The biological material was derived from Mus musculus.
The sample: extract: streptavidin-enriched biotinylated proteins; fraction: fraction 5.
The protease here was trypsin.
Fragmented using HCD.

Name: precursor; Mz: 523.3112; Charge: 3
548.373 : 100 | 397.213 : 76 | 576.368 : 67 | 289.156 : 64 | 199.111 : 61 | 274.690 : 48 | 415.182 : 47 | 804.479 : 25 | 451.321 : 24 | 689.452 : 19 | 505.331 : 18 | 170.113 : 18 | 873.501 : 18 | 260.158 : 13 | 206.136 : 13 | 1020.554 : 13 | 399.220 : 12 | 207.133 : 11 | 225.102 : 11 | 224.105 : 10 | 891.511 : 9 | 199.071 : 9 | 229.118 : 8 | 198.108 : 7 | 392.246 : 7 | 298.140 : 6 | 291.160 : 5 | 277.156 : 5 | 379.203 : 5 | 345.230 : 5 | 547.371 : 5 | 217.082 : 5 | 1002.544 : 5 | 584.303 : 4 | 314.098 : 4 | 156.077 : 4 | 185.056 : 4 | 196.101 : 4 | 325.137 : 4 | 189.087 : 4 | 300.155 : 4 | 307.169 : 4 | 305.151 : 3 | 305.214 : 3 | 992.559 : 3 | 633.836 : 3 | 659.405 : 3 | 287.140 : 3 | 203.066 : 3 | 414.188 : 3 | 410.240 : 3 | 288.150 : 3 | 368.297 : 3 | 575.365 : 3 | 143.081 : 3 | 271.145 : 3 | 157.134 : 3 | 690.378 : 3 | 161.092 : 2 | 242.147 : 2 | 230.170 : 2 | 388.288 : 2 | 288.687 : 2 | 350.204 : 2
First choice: (tmtpro)-SIALDSEPK(tmtpro)
Confidence in the match: confident
Next best: nothing close
Mods: a TMTpro tag on the N-terminus and a TMTpro tag on K9
Calculated monoisotopic mass: 1566.9114 Da
Matched intensity: 47%
Backbone bonds with an ion: 8 of 8
Source protein: Intermembrane lipid transfer protein VPS13C (Vps13c, Q8BX70)
Residues whose order the peaks leave open: none
What each peak is: 451.32 -> y1 +K(tmtpro); 548.37 -> y2 +P; 274.69 -> y2 2+; 992.56 -> y6; 392.25 -> b1 +(tmtpro)-S; 505.33 -> b2 +I; 576.37 -> b3 +A; 689.45 -> b4 +L; 804.48 -> b5 +D; 891.51 -> b6 +S; 1020.55 -> b7 +E; 659.41 -> y3-H2O; 873.50 -> b6-H2O; 1002.54 -> b7-H2O; 185.06 -> int DS-H2O; 189.09 -> int SE-CO; 199.07 -> int SE-H2O; 203.07 -> int DS; 217.08 -> int SE; 229.12 -> int LD; 300.16 -> int ALD; 305.21 -> cleaved tag